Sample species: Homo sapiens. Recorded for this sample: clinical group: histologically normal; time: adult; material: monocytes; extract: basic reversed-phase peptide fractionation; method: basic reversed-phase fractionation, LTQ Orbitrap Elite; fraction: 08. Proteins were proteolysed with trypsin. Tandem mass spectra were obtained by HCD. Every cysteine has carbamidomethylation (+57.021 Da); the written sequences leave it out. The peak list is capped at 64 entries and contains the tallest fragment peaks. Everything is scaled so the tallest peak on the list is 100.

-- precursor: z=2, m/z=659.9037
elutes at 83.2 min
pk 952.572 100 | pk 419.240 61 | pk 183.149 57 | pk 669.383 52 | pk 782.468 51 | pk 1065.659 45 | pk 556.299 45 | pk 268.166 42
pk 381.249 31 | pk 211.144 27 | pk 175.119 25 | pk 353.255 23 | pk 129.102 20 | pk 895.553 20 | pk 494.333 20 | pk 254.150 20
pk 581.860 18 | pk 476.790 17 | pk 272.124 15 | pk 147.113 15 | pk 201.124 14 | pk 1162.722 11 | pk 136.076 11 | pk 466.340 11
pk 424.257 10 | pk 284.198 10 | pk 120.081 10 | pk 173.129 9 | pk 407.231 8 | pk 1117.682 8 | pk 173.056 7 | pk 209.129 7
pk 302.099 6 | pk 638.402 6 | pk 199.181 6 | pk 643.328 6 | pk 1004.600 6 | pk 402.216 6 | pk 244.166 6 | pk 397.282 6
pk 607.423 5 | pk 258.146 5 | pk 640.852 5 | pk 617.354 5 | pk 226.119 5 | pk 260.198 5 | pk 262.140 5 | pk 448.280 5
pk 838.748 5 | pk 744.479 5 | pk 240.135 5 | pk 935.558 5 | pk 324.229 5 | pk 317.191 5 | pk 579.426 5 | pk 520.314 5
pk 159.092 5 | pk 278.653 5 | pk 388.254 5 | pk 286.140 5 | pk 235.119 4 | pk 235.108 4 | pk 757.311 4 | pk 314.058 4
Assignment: (carb)-LPLGLLLHPFR, confident, 99%
Calculated monoisotopic mass: 1317.7921 Da | Mass error: +0.5 ppm | Matched intensity: 72% | Backbone bonds with an ion: 9 of 10 | Neutral mass: 1317.793 Da
Peak assignments: 952.572: y8 | 419.240: y3 | 183.149: int PL-CO | 669.383: y5 | 782.468: y6 | 1065.659: y9 | 556.299: y4 | 268.166: int PLG | 381.249: int PLGL | 211.144: int PL | 175.119: y1 | 129.102: a1 | 895.553: y7 | 494.333: int PLGLL | 254.150: b2 | 581.860: y10^2 | 476.790: y8^2 | 424.257: b4 | 284.198: int LGL | 120.081: immonium F | 402.216: y3-NH3 | 397.282: int LGLL | 607.423: int PLGLLL | 448.280: y7^2 | 235.119: int HP